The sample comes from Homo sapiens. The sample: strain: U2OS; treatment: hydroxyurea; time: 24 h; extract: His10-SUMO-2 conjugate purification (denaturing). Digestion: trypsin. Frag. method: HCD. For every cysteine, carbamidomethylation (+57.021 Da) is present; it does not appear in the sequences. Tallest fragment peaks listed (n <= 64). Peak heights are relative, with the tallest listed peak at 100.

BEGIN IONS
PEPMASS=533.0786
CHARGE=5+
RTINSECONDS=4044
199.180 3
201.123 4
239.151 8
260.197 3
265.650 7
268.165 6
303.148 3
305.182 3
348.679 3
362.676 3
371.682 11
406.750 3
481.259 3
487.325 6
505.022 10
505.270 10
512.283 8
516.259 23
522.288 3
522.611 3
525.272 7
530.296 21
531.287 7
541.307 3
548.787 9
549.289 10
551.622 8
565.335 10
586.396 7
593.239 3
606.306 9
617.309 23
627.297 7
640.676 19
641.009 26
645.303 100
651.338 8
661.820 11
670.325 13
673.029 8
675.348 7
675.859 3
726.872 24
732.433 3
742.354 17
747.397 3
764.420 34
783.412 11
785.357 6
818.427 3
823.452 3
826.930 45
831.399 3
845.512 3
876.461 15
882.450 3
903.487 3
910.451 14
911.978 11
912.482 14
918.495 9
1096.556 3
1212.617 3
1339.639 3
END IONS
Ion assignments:
201.123	int. SL
239.151	b2-17
265.650	y5^2
268.165	int. PAV
305.182	y3
362.676	b6-18^2
371.682	b6^2
505.270	b9^2
512.283	y5-18
516.259	b4
522.611	y13^3
530.296	y5
548.787	b10^2
549.289	b10^2+i
551.622	y14^3
565.335	int. PPAVSL
606.306	y10^2
617.309	a5
627.297	b5-18
640.676	y17^3
641.009	y17^3+i
645.303	b5
661.820	y11-17^2
670.325	y11^2
673.029	y18^3
726.872	y12^2
742.354	b6
783.412	b14^2
818.427	y14-17^2
823.452	y7
826.930	y14^2
876.461	y15^2
882.450	a8
910.451	b8
911.978	y16^2
912.482	y16^2+i
1096.556	b10
1339.639	y11
ID: VRMEEPPAVSLLQDWSRHPQGTK (firm)
Organism: Homo sapiens
Residues whose order the peaks leave open: V1-E4, W15-S16, R17-H18, P19-Q20, G21-K23